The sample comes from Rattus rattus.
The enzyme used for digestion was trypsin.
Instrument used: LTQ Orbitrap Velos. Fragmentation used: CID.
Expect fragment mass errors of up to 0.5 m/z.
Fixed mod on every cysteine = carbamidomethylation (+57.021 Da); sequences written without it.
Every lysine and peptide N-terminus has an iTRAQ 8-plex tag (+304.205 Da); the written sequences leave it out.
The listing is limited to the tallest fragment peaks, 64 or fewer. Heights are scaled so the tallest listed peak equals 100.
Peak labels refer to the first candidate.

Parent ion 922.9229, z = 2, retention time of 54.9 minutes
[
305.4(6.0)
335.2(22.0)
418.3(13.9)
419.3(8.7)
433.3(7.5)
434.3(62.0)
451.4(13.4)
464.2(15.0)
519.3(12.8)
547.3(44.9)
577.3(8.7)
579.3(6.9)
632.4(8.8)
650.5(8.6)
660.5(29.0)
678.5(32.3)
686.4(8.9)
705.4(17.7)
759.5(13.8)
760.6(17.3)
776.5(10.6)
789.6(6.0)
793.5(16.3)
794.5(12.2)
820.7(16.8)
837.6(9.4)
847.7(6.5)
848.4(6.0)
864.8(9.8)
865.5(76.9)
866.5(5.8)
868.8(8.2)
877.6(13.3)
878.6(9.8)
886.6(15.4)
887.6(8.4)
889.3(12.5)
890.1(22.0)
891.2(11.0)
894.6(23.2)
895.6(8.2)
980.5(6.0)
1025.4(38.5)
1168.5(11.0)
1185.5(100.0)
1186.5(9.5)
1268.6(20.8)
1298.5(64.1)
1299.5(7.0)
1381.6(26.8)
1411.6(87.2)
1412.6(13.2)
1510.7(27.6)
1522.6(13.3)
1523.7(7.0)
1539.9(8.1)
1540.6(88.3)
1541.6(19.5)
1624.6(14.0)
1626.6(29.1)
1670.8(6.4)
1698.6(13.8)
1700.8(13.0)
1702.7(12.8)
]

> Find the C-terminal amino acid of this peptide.
R = arginine.

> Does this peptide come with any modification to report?
Modifications to report: none.

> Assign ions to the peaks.
335.2 is y2, 464.2 is y3, 577.3 is y4, 705.4 is y6, 865.5 is y7, 433.3 is y7^2, 1025.4 is y8, 1185.5 is y9, 1298.5 is y10, 1411.6 is y11, 434.3 is b1, 547.3 is b2, 660.5 is b3, 980.5 is b5, 1268.6 is b8, 1381.6 is b9, 1510.7 is b10, 1670.8 is b11, 1168.5 is y9-NH3, 519.3 is a2, 632.4 is a3, 866.5 is y7 iso1, 1186.5 is y9 iso1, 1299.5 is y10 iso1, 1412.6 is y11 iso1

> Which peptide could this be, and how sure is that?
ELLCCCGAIECR
Probability: 0.99